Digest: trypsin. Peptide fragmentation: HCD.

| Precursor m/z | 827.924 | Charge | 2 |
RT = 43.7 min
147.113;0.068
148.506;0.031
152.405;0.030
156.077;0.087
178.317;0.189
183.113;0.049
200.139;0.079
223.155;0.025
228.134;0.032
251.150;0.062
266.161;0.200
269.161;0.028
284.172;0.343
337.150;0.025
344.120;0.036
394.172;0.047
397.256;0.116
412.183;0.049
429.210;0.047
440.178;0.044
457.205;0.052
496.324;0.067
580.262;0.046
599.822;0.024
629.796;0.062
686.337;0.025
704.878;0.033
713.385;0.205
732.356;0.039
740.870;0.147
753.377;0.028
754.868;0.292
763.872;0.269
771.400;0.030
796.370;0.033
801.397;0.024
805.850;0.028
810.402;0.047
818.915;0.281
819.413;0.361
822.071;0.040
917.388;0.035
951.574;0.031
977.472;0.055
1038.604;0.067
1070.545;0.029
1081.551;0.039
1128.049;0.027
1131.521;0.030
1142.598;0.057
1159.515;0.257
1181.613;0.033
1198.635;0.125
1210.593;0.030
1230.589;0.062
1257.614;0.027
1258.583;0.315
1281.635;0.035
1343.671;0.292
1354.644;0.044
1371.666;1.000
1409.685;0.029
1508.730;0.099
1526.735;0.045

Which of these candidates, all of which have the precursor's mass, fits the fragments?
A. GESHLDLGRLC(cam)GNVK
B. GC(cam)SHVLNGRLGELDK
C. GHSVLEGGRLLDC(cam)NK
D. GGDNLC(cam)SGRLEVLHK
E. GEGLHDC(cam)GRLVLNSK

D, sequence GGDNLC(cam)SGRLEVLHK. b and y ion matches: 4 for A, 3 for B, 3 for C, 20 for D and 3 for E.

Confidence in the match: 99%
Peaks accounted for: b13 at 1371.666; p-NH3²⁺ at 819.413; y2 at 284.172; b12 at 1258.583; b14²⁺ at 754.868; a13 at 1343.671; p-H2O²⁺ at 818.915; b11 at 1159.515; y12²⁺ at 713.385; y2-H2O at 266.161; y10 at 1198.635; y3 at 397.256; b14 at 1508.730; internal NL-CO at 200.139; y1 at 147.113; y4 at 496.324; y9 at 1038.604; b12²⁺ at 629.796; internal LH at 251.150; a12 at 1230.589; b5 at 457.205; a5 at 429.210; b11²⁺ at 580.262; b13-NH3 at 1354.644; b5-NH3 at 440.178; b4 at 344.120; b9 at 917.388; y12-NH3²⁺ at 704.878; y10-NH3 at 1181.613; internal NL at 228.134; y8 at 951.574; a11 at 1131.521; b13²⁺ at 686.337; internal LH-CO at 223.155; y10²⁺ at 599.822